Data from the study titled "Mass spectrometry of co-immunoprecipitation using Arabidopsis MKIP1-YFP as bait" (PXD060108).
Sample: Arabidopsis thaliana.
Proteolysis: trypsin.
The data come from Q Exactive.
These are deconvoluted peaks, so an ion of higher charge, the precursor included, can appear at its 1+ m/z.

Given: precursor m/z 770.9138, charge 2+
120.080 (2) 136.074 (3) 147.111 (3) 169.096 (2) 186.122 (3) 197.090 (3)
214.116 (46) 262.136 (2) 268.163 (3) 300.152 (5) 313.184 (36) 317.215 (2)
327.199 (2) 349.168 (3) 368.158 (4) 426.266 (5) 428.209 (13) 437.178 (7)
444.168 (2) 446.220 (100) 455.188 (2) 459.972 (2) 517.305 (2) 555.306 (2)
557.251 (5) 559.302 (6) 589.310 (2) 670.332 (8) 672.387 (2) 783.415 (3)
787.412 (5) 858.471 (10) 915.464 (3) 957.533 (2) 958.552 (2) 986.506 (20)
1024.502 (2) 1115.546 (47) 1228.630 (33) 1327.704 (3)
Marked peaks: 147.111 (y1); 262.136 (y2); 349.168 (y3); 446.220 (y4); 559.302 (y5); 672.387 (y6); 787.412 (y7); 915.464 (y8); 986.506 (y9); 1115.546 (y10); 1228.630 (y11); 1327.704 (y12); 214.116 (b2); 313.184 (b3); 426.266 (b4); 555.306 (b5); 428.209 (y4-H2O); 197.090 (b2-NH3); 186.122 (a2); 327.199 (int. NVI); 444.168 (int. EAQD)
Candidate peptides:
#1 VNVIEAQDLIPSDK (0.99)
Modified residues: none | Calculated mass: 1539.8144 Da | Cleavages seen: 12 of 13 | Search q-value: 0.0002 | Measured neutral mass: 1539.813 Da | Order not shown by the fragments: V1-N2